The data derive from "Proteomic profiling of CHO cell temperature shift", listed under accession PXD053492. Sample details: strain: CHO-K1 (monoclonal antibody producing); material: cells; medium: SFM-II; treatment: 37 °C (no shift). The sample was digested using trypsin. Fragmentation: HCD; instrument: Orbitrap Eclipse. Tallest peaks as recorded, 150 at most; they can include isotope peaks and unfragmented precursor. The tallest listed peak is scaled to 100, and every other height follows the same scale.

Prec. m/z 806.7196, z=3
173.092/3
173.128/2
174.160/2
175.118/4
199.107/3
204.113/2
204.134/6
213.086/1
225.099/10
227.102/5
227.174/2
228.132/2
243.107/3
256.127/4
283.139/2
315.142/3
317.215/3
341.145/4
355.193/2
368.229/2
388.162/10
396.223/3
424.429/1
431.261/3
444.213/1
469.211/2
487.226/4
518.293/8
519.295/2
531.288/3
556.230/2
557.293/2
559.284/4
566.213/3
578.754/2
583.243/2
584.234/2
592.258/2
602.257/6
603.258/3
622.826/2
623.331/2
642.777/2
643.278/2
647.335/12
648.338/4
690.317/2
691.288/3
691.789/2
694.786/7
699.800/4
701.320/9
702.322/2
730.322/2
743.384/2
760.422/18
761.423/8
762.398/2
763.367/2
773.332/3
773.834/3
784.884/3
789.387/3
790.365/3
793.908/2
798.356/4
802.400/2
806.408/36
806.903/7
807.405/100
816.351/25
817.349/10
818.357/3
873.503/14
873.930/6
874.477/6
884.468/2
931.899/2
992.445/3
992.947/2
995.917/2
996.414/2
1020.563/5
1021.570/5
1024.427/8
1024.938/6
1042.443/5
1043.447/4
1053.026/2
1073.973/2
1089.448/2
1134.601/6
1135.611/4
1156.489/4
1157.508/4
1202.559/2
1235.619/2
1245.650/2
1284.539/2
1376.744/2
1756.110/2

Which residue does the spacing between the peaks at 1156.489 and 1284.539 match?
Observed 128.050, residue mass 128.059, matched to glutamine (Q).

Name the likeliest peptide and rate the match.
1) SHYVDVDPENQNFLLESNLGK	99%

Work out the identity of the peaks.
816.35 is b(7) | 760.42 is y(7) | 873.50 is y(8) | 647.34 is y(6) | 225.10 is b(2) | 817.35 is b(7) iso1 | 388.16 is b(3) | 701.32 is b(6) | 761.42 is y(7) iso1 | 1024.43 is b(9)-H2O | 518.29 is y(5) | 204.13 is y(2) | 1134.60 is y(10) | 602.26 is b(5) | 1020.56 is y(9) | 1021.57 is y(9) iso1 | 1042.44 is b(9) | 227.10 is int(PE) | 1135.61 is y(10) iso1 | 648.34 is y(6) iso1 | 341.15 is int(PEN) | 487.23 is b(4) | 1156.49 is b(10) | 1043.45 is b(9) iso1 | 699.80 is b(12)²⁺ | 317.22 is y(3) | 431.26 is y(4) | 773.33 is b(13)²⁺ | 603.26 is b(5) iso1 | 773.83 is b(13)²⁺ iso1 | 818.36 is b(7) iso2 | 243.11 is int(NQ) | 691.29 is b(12)-NH3²⁺ | 199.11 is int(PE-CO) | 702.32 is b(6) iso1 | 1245.65 is y(11)-NH3 | 622.83 is y(11)-H2O²⁺ | 227.17 is int(LL) | 743.38 is y(7)-NH3 | 584.23 is b(5)-H2O | 469.21 is b(4)-H2O | 623.33 is y(11)-H2O²⁺ iso1 | 1284.54 is b(11) | 519.30 is y(5) iso1 | 578.75 is b(10)²⁺ | 228.13 is int(NL) | 642.78 is b(11)²⁺ | 583.24 is int(PENQN) | 691.79 is b(12)-NH3²⁺ iso1 | 643.28 is b(11)²⁺ iso1 | 213.09 is int(DP)

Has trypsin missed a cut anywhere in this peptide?
There are none.

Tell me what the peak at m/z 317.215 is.
Peak m/z 317.215 -> y(3): the last 3 residues (LGK), charge 1+.

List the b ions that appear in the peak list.
b2, b3, b4, b5, b6, b7, b9, b10, b11, b12 and b13.

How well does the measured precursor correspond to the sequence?
The mass error is -5.3 ppm, as the calculated m/z is 806.7239.